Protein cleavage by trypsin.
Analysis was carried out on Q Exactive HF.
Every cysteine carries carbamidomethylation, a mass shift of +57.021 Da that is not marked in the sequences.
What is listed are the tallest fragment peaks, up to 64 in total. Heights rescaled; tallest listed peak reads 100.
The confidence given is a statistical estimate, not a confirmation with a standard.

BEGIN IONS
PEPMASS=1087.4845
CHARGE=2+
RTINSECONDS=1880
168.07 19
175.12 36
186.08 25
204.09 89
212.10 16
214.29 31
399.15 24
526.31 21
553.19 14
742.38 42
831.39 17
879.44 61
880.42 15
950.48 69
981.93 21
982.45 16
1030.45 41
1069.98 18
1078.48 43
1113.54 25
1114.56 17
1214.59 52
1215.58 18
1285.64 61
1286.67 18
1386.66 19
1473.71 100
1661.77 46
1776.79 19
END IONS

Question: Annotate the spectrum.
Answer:
1473.71	y13
950.48	y8
1285.64	y11
879.44	y7
1214.59	y10
1661.77	y15
1078.48	parent-H2O(2+)
742.38	y6
1030.45	y19(2+)
175.12	y1
1113.54	y9
399.15	internal-PGED
526.31	y4
981.93	y18(2+)
1386.66	y12
1776.79	y16
831.39	y15(2+)
212.10	b2
553.19	b6-NH3

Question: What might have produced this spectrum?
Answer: NPGEDGMSTATYAHSETHIR
Probability correct: 99%

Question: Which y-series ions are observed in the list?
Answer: y1, y4, y6, y7, y8, y9, y10, y11, y12, y13, y15, y16, y18 and y19.

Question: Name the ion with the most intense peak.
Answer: The peak at m/z 1473.71 is assigned to y13, which represents the last 13 residues (STATYAHSETHIR), charge 1+.

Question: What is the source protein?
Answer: Fibrinogen C-terminal domain-containing protein (DPMN_008971, A0A9D4RXT6), residues 39 to 58.